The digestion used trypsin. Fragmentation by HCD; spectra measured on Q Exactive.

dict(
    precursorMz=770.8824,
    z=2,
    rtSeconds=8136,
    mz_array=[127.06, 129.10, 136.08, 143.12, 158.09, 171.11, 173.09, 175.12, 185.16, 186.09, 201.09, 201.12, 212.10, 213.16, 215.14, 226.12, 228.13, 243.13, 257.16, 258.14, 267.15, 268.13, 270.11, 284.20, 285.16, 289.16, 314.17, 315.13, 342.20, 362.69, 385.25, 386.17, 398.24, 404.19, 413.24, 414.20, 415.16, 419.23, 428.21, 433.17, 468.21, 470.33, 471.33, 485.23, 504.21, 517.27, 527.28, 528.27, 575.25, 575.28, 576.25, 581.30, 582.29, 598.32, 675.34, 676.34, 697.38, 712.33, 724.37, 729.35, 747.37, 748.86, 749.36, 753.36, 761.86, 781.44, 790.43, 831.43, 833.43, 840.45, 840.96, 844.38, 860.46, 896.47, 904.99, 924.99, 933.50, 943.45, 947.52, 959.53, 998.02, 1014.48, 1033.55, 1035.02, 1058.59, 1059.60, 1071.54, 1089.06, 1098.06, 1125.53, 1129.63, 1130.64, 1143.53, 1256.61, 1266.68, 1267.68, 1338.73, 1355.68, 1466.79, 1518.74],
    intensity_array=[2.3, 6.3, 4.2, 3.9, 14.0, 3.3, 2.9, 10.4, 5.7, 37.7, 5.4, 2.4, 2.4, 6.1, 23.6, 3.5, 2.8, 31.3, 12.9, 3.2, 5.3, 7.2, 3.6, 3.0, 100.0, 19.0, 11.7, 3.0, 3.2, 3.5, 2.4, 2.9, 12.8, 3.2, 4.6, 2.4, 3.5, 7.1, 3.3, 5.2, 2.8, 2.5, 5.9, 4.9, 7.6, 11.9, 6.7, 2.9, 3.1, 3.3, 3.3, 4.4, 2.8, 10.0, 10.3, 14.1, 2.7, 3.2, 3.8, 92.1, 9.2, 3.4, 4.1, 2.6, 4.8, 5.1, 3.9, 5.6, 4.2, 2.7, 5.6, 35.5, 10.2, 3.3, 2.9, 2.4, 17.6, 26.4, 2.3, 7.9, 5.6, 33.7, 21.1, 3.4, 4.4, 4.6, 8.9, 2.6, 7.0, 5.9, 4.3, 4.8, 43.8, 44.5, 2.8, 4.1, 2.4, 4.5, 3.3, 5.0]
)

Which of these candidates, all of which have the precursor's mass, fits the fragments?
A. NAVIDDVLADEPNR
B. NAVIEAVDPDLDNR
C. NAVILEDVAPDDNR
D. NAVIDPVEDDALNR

B; NAVIEAVDPDLDNR.

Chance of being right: 99%
Labelled peaks: 143.12 (int AV-CO) | 158.09 (a2+) | 171.11 (int AV) | 173.09 (int EA-CO) | 175.12 (y1+) | 185.16 (int VI-CO) | 186.09 (b2+) | 201.09 (int EA) | 213.16 (int VI) | 215.14 (int IE-CO) | 243.13 (int IE) | 257.16 (a3+) | 267.15 (b3-H2O+) | 268.13 (b3-NH3+) | 284.20 (int AVI) | 285.16 (b3+) | 289.16 (y2+) | 314.17 (int IEA) | 342.20 (int VIE) | 398.24 (b4+) | 404.19 (y3+) | 413.24 (int AVIE) | 517.27 (y4+) | 527.28 (b5+) | 581.30 (b6-NH3+) | 598.32 (b6+) | 697.38 (b7+) | 712.33 (y6-NH3+) | 729.35 (y6+) | 844.38 (y7+) | 943.45 (y8+) | 1014.48 (y9+) | 1143.53 (y10+) | 1256.61 (y11+) | 1355.68 (y12+)